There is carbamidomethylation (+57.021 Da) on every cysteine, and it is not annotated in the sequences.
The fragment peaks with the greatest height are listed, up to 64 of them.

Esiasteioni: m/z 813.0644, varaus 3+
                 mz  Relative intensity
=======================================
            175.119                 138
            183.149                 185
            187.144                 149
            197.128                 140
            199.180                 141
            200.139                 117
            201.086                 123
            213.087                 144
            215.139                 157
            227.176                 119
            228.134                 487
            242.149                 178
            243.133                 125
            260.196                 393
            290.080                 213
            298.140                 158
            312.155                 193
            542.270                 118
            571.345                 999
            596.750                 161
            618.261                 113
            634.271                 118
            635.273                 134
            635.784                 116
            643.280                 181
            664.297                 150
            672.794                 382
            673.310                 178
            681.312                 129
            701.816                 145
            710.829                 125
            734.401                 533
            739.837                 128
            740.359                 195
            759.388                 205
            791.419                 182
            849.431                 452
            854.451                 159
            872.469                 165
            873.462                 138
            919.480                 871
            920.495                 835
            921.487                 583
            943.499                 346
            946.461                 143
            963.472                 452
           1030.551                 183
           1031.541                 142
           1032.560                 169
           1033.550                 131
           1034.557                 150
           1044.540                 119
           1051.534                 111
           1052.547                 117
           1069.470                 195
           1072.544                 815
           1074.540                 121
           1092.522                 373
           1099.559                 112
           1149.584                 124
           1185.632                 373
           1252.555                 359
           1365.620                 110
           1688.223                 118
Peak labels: 260.196 y_2 | 571.345 y_5 | 734.401 y_6 | 849.431 y_7 | 963.472 y_8 | 1092.522 y_9 | 1252.555 y_10 | 1365.620 y_11 | 759.388 b_6 | 872.469 b_7 | 943.499 b_8 | 1072.544 b_9 | 1185.632 b_10 | 946.461 y_8-NH3 | 618.261 y_10-NH3 2+ | 854.451 b_7-H2O | 312.155 int. PDV
Shortlist:
1. M(ox)TLLHFLAELCENDYPDVLK	99%
Modifications: oxidation on M1; Mass error: +0.3 ppm; Explained intensity: 40%; Backbone bonds with an ion: 11 of 19; Residues the ladder does not order: M1-F6, P16-V18, L19-K20

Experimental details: organism=Homo sapiens. Digestion protease: trypsin. The fragmentation method was HCD.